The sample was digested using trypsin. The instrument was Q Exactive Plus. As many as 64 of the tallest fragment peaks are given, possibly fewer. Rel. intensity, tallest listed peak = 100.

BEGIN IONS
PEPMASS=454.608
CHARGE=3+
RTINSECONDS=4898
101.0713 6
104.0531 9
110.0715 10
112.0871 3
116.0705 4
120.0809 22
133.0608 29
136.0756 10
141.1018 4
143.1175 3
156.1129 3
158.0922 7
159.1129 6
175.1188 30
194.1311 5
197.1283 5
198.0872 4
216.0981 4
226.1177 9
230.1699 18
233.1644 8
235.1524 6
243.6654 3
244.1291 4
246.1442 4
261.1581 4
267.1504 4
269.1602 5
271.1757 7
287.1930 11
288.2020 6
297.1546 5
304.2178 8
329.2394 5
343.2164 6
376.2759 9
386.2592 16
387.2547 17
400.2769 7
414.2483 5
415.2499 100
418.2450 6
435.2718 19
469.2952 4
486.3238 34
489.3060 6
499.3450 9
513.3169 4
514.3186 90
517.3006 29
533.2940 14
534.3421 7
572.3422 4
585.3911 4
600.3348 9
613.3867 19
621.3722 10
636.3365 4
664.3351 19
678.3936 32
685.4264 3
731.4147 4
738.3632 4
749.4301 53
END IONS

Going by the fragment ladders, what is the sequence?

The precursor's neutral mass is 1360.802 Da, given m/z 454.608 and charge 3+.

y ions in order from the C-terminus, measured from water plus a proton (19.018):
y1 175.1188: +156.1010 = R
y2 288.2020: +113.0832 = L/I
y3 435.2718: +147.0698 = F
y4 534.3421: +99.0703 = V
y5 621.3722: +87.0301 = S
y6 678.3936: +57.0214 = G
y7 749.4301: +71.0365 = A
MH+ - last y ion: 612.38 = an unresolved gap

b ladder, read from the N-terminal end, beginning with a proton (1.007):
b1 287.1930: +286.1857 = G with the terminal +229.16
b2 415.2499: +128.0569 = Q
b3 514.3186: +99.0687 = V
b4 613.3867: +99.0681 = V

The matched sequence, [+229.1629]-GQVVAGSVFLR, has a theoretical mass of 1360.803 Da. The masses do not tell L from I, so that choice is not read from the ladders.

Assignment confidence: confident, 99%
Annotation: {"101.0713": "Q immonium", "112.0871": "R-NH3 immonium", "120.0809": "F immonium", "158.0922": "y1-NH3", "175.1188": "y1", "198.0872": "internal AGS-H2O", "216.0981": "internal AGS", "226.1177": "internal GSV-H2O", "230.1699": "tag ion", "233.1644": "internal FL-CO", "244.1291": "internal GSV", "261.1581": "internal FL", "271.1757": "y2-NH3", "287.1930": "b1", "288.2020": "y2", "387.2547": "a2", "415.2499": "b2", "418.2450": "y3-NH3", "435.2718": "y3", "486.3238": "a3", "514.3186": "b3", "534.3421": "y4", "585.3911": "a4", "613.3867": "b4", "621.3722": "y5", "678.3936": "y6", "731.4147": "y7-H2O", "749.4301": "y7"}